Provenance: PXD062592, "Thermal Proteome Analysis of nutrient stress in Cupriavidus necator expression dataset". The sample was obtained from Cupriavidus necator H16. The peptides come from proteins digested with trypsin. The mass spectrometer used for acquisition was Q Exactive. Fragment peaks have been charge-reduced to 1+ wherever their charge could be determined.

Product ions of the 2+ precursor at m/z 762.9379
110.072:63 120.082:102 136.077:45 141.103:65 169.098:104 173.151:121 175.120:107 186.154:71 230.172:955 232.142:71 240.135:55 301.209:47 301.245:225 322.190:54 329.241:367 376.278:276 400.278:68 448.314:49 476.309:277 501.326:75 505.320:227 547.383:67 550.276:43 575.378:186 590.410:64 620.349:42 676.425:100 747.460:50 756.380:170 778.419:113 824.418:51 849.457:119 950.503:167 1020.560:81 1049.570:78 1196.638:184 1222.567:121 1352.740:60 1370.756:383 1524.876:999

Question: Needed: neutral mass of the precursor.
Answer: With 1.00728 as the proton mass, (m/z − 1.00728) × 2 = 1523.861 Da.

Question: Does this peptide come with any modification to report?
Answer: Yes, record a TMT 6/10/11-plex tag on the N-terminus and a TMT 6/10/11-plex tag on K10.

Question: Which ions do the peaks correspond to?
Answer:
376.278,y1+
505.320,y2+
620.349,y3+
778.419,y5+
849.457,y6+
950.503,y7+
1049.570,y8+
1196.638,y9+
329.241,b1+
476.309,b2+
575.378,b3+
676.425,b4+
747.460,b5+
1020.560,b8+
301.245,a1+
448.314,a2+
547.383,a3+
1524.876,precursor+
120.082,F immonium
230.172,whole tag

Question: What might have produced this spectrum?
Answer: (tmt)-VFVTAGTDEK(tmt)
Assignment confidence: 99%

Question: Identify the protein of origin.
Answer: NAD(P)H-quinone oxidoreductase (H16_A1046, Q0KCT3), residues 176 to 185.

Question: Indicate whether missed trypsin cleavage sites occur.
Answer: It has none.

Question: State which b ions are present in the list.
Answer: b1, b2, b3, b4, b5 and b8.